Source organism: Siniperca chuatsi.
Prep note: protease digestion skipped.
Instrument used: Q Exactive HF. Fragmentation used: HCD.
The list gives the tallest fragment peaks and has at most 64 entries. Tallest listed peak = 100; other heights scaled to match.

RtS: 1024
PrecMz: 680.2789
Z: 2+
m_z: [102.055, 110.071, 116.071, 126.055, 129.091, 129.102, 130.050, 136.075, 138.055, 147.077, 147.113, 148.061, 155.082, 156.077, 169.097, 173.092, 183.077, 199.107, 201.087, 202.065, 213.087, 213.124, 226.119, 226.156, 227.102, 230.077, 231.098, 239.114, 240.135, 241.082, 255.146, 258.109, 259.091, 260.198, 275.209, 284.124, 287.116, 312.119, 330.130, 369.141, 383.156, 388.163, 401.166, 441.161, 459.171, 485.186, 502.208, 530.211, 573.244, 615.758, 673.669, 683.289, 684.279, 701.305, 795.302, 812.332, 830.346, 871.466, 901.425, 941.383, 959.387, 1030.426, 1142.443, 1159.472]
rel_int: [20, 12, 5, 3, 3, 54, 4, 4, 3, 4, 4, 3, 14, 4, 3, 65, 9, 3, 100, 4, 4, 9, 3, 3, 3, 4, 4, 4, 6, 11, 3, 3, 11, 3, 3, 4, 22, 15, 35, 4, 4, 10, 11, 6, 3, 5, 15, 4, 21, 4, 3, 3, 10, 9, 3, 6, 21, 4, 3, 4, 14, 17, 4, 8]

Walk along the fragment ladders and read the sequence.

A neutral mass of 1358.543 Da follows from the precursor at m/z 680.2789 with charge 2+.

y series, read from the C-terminus, starting from water plus a proton (19.018):
y2 287.116: +268.098 = a gap (could be H + M, in either order)
y3 388.163: +101.047 = T
y4 502.208: +114.045 = N
y5 573.244: +71.036 = A
y6 701.305: +128.061 = Q
y7 830.346: +129.041 = E
y8 959.387: +129.041 = E
y9 1030.426: +71.039 = A
y10 1159.472: +129.046 = E
From the last y ion up to MH+: 200.08 = a gap (could be A + E, or C + P, in either order)

The b series goes from the N-terminus, and its starting value is a proton (1.007):
b2 201.087: +200.080 = a gap (could be A + E, or C + P, in either order)
b3 330.130: +129.043 = E
b4 401.166: +71.036 = A
b5 530.211: +129.045 = E

Together the steps give <200.080>EAEEQANT<268.098>, with each open stretch written as its mass.

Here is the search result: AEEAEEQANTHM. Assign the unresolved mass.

The gap of 200.080 is AE, calculated 200.080.
The gap of 268.098 is HM, calculated 268.099.
The whole peptide comes to 1358.541 Da, against 1358.543 measured.

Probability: 99%
Labelled peaks: imm(E) (102.055) | imm(H) (110.071) | a2 (173.092) | b2-H2O (183.077) | b2 (201.087) | EE-CO internal (231.098) | TH internal (239.114) | EE-H2O internal (241.082) | EQ internal (258.109) | EE internal (259.091) | y2 (287.116) | b3-H2O (312.119) | b3 (330.130) | b4-H2O (383.156) | y3 (388.163) | b4 (401.166) | EEAE internal (459.171) | y4-NH3 (485.186) | y4 (502.208) | b5 (530.211) | y5 (573.244) | y6-H2O (683.289) | y6-NH3 (684.279) | y6 (701.305) | y7-H2O (812.332) | y7 (830.346) | y8-H2O (941.383) | y8 (959.387) | y9 (1030.426) | y10-NH3 (1142.443) | y10 (1159.472)